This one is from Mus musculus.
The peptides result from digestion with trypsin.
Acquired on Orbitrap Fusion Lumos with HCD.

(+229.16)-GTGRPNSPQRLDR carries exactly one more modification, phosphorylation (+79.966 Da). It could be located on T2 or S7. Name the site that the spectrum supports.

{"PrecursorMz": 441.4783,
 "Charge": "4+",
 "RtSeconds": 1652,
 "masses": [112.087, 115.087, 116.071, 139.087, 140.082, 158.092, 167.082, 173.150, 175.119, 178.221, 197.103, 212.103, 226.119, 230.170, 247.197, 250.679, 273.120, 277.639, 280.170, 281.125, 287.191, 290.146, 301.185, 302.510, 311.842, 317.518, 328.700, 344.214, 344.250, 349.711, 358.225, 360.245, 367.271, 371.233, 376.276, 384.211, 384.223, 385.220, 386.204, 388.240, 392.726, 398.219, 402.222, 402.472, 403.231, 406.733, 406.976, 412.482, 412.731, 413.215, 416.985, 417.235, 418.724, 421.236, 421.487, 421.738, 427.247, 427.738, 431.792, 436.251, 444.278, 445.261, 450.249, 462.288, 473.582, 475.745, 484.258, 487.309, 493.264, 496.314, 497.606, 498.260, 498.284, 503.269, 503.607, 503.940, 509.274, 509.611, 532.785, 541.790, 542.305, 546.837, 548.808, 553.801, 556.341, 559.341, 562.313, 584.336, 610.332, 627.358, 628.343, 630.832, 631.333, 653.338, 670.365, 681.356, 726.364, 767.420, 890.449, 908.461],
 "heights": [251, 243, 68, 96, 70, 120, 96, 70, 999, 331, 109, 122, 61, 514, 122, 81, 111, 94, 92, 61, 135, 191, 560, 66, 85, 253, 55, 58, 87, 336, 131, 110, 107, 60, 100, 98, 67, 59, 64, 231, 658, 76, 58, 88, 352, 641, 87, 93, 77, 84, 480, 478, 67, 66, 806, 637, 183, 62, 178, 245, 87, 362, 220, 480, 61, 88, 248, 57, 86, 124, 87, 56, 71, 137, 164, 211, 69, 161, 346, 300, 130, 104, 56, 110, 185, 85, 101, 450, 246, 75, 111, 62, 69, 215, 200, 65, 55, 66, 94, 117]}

The evidence from b(4) 2+ at 301.185, b(6) 2+ at 406.733 and b(3) at 445.261 fits S7 and not T2. Site = S7; peptide = (+229.16)-GTGRPNS(+79.97)PQRLDR.

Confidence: almost certain
Explained peaks:
y(1): 175.119
y(2): 290.146
y(3): 403.231
y(4) 2+: 280.170
y(6) 2+: 392.726
b(1): 287.191
b(2): 388.240
b(3): 445.261
b(4) 2+: 301.185
b(5) 2+: 349.711
b(6) 2+: 406.733
y(1)-NH3: 158.092
y(2)-NH3: 273.120
y(3)-H2O: 385.220
y(3)-NH3: 386.204
y(4)-NH3: 542.305
y(5)-NH3: 670.365
y(6)-NH3: 767.420
y(6)-NH3 2+: 384.211
y(8)-H3PO4 2+: 484.258
y(9)-H3PO4 2+: 532.785
b(3)-H2O: 427.247
b(4)-NH3: 584.336
b(6)-NH3 2+: 398.219
b(9)-H3PO4 2+: 553.801
a(2): 360.245
parent-H3PO4 4+: 416.985
internal-PN: 212.103
internal-PQ: 226.119
internal-PQRLD: 610.332
Imm-R-NH3: 112.087
intact tag: 230.170
parent-H3PO4 4+ 13C: 417.235